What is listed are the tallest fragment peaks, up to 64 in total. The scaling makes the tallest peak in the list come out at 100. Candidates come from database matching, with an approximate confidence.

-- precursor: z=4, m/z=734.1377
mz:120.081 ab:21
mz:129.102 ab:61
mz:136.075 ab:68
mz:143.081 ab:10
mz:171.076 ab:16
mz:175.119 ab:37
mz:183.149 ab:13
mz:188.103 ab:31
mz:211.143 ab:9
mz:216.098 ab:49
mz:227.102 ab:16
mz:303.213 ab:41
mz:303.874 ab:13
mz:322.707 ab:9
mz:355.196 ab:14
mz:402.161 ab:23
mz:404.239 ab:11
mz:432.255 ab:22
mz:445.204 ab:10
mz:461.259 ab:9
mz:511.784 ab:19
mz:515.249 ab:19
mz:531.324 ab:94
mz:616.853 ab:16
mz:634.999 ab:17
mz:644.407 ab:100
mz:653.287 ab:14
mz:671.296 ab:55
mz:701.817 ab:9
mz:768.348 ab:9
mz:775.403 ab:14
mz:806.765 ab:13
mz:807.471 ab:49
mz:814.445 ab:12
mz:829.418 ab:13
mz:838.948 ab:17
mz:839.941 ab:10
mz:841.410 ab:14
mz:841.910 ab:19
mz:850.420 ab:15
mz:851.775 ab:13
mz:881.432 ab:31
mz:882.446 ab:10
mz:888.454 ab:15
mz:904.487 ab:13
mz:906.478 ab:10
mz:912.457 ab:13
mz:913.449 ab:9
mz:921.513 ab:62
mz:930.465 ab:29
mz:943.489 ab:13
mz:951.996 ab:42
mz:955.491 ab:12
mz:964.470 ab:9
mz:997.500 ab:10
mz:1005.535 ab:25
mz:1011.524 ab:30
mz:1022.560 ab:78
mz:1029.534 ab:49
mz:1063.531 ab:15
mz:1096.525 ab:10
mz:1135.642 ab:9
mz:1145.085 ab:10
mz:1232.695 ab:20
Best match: DSVTLSW[Dioxidation]EPPLIDGGAKITNYIVEKR [very low, 30%]
Precursor neutral mass: 2932.522 Da
Fragment annotation: 175.119 (y1 +R); 303.213 (y2 +K); 432.255 (y3 +E); 531.324 (y4 +V); 644.407 (y5 +I); 322.707 (y5++); 807.471 (y6 +Y); 404.239 (y6++); 921.513 (y7 +N); 461.259 (y7++); 1022.560 (y8 +T); 511.784 (y8++); 1135.642 (y9 +I); 806.765 (y21+++); 904.487 (y7-NH3); 1005.535 (y8-NH3); 183.149 (int(PL-CO)); 188.103 (int(TN-CO)); 211.143 (int(PL)); 216.098 (int(TN)); 227.102 (int(EP)); 136.075 (imm. Y)

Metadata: Species sampled: Homo sapiens. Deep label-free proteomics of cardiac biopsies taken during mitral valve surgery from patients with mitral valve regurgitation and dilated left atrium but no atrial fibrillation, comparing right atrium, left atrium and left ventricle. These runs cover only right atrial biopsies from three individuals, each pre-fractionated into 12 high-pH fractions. Sample conditions: material: right atrium biopsy; clinical group: mitral valve regurgitation; fraction: 1. Digestion protease: trypsin. Setup: Q Exactive, HCD.